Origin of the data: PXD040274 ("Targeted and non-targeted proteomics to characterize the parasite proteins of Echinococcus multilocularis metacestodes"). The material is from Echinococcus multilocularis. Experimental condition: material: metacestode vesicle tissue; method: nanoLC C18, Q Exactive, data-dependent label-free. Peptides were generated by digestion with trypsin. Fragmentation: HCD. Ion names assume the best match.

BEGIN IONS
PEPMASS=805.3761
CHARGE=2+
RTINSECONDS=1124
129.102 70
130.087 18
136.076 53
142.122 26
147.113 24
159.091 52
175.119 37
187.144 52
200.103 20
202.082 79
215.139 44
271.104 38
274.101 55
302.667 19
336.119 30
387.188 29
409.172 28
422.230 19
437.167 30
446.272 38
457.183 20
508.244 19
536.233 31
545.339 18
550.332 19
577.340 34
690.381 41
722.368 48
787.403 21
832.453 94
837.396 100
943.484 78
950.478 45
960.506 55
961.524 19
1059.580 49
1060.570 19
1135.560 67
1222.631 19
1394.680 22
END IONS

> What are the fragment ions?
{"147.11": "y1", "422.23": "y4", "722.37": "y7", "837.40": "y8", "950.48": "y9", "1135.56": "y11", "202.08": "b2", "129.10": "y1-H2O", "130.09": "y1-NH3", "271.10": "b3-H2O", "457.18": "b4-H2O", "159.09": "immonium W"}

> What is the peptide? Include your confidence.
NSSWGQIN(+0.98)GDKTSSK
Confidence: confident